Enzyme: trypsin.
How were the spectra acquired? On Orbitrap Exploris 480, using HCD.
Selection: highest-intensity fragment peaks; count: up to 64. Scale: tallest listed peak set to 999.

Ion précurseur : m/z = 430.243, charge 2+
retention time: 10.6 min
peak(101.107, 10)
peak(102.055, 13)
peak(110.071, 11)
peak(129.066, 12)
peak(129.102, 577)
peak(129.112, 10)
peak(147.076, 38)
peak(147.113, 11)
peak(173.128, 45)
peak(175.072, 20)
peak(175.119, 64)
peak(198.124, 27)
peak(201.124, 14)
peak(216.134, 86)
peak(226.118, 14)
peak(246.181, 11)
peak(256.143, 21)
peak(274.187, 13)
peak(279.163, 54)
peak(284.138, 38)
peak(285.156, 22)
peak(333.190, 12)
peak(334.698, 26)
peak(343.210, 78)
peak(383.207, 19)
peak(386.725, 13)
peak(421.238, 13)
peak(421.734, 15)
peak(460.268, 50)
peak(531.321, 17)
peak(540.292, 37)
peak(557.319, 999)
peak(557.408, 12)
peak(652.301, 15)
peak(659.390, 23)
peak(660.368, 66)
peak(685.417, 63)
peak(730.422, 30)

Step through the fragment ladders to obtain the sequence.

For the precursor at m/z 430.243 in charge state 2+, the neutral mass is 858.471 Da.

For the y series, read from the C-terminus and start from water plus a proton (19.018):
y1 175.119: +156.101 = R
y2 274.187: +99.068 = V
y3 460.268: +186.081 = W
y4 557.319: +97.051 = P
y5 685.417: +128.098 = K
Subtract the last y ion from the whole peptide (MH+): 174.06 = maybe A + C, or S + S; order not shown

These steps get as far as {174.06}KPWVR, leaving the gaps open.

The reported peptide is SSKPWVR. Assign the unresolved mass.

174.06 = SS (calculated 174.064)
Whole peptide: calculated 858.471 Da, measured 858.471.

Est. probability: 99%
Peak labels:
  101.107 Imm-K
  129.112 Imm-R
  147.076 a2
  175.072 b2
  175.119 y1
  198.124 SK-H2O internal
  216.134 SK internal
  256.143 PW-CO internal
  274.187 y2
  279.163 y4++
  284.138 PW internal
  285.156 b3-H2O
  334.698 y5-NH3++
  343.210 y5++
  383.207 PWV internal
  386.725 y6++
  421.238 precursor-H2O++
  421.734 precursor-NH3++
  460.268 y3
  540.292 y4-NH3
  557.319 y4
  685.417 y5